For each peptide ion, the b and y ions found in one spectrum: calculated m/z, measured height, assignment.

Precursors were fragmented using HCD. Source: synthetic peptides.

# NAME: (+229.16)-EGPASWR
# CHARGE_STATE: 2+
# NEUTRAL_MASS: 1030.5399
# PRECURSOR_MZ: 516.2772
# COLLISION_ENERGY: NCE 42
m/z (Th)	rel_int	Annotation
175.12	100	y1
359.21	46	b1
361.20	10	y2
416.23	40	b2
448.23	7	y3
513.29	7	b3
584.32	60	b4
616.32	10	y5
671.36	66	b5
673.34	68	y6

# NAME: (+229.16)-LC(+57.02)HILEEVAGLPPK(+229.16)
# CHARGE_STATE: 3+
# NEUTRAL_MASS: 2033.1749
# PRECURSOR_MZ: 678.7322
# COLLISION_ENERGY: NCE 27
m/z (Th)	rel_int	Annotation
285.69	42	y3 2+
320.68	1	b3 2+
376.28	17	y1
377.22	3	b4 2+
433.76	4	b5 2+
473.33	10	y2
498.28	10	b6 2+
562.80	64	b7 2+
570.38	100	y3
612.34	38	b8 2+
640.34	3	b3
647.85	31	b9 2+
676.37	96	b10 2+
683.47	4	y4
732.91	4	b11 2+
740.49	11	y5
753.43	3	b4
811.52	7	y6
866.51	2	b5
1351.72	2	b10
1464.81	2	b11

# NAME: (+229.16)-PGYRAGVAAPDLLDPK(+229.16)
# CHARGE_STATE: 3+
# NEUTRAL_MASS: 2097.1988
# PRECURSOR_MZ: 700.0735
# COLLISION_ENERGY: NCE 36
m/z (Th)	rel_int	Annotation
237.17	4	y2 2+
352.21	1	b4 2+
376.28	16	y1
465.77	2	b7 2+
473.33	100	y2
501.29	6	b8 2+
513.81	1	y7 2+
536.81	7	b9 2+
547.31	1	b3
585.34	3	b10 2+
588.36	8	y3
642.85	42	b11 2+
699.39	11	b12 2+
703.41	1	b4
755.93	5	b13 2+
813.45	32	b14 2+
929.55	2	y6
930.54	2	b7
1001.57	3	b8
1026.60	4	y7
1072.61	6	b9
1284.69	6	b11
1625.88	3	b14

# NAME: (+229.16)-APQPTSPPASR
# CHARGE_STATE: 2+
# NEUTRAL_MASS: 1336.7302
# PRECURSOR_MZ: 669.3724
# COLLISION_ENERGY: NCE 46
m/z (Th)	rel_int	Annotation
175.12	55	y1
262.15	10	y2
301.21	100	b1
398.26	12	b2
430.24	18	y4
526.32	57	b3
527.29	67	y5
614.33	17	y6
715.37	14	y7
811.45	8	b6
812.43	66	y8
1037.54	41	y10

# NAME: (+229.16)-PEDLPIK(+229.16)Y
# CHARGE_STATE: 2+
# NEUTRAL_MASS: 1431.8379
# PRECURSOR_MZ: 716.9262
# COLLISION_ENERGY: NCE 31
m/z (Th)	rel_int	Annotation
456.27	13	b2
539.34	15	y2
571.29	100	b3
626.39	32	b7 2+
652.42	3	y3
684.38	34	b4
749.48	55	y4
781.43	4	b5
862.56	63	y5
894.51	9	b6
977.59	11	y6
1106.63	4	y7

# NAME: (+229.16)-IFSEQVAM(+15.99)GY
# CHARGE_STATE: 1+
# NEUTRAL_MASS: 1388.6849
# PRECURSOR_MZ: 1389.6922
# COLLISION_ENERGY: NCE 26
m/z (Th)	rel_int	Annotation
343.25	9	b1
386.14	1	y3
457.18	2	y4
490.32	11	b2
556.24	1	y5
577.35	8	b3
684.30	2	y6
706.40	25	b4
834.46	64	b5
900.38	1	y8
933.52	100	b6
1004.56	79	b7
1047.45	5	y9
1151.60	39	b8
1208.62	15	b9

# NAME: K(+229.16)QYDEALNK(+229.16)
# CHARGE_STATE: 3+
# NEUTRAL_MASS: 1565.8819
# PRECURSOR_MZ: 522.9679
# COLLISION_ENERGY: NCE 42
m/z (Th)	rel_int	Annotation
376.28	62	y1
486.32	78	b2
490.32	100	y2
603.40	37	y3
649.39	6	b3
674.44	16	y4
764.41	25	b4
803.48	6	y5
893.46	10	b5
964.49	5	b6

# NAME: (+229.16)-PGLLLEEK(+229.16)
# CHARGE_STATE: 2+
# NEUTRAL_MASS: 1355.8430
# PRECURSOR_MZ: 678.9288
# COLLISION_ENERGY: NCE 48
m/z (Th)	rel_int	Annotation
327.22	4	b1
376.28	53	y1
384.24	100	b2
487.31	5	y6 2+
497.33	97	b3
505.32	32	y2
610.41	53	b4
634.36	20	y3
723.50	14	b5
747.45	16	y4
852.54	9	b6
860.53	8	y5
973.61	2	y6
981.58	3	b7
1030.63	2	y7

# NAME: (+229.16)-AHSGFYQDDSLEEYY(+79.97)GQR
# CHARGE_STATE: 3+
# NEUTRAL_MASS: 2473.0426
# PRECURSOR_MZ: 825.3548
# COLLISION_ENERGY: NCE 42
m/z (Th)	rel_int	Annotation
175.12	68	y1
219.64	17	b2 2+
263.15	29	b3 2+
291.66	89	b4 2+
301.21	48	b1
303.18	9	y2
360.20	36	y3
365.20	59	b5 2+
438.27	73	b2
446.73	16	b6 2+
510.76	14	b7 2+
525.30	37	b3
568.27	8	b8 2+
582.32	100	b4
603.23	30	y4
625.79	13	b9 2+
729.39	94	b5
766.29	40	y5
892.45	24	b6
895.33	15	y6
1020.51	5	b7
1024.38	20	y7
1137.46	8	y8
1224.49	13	y9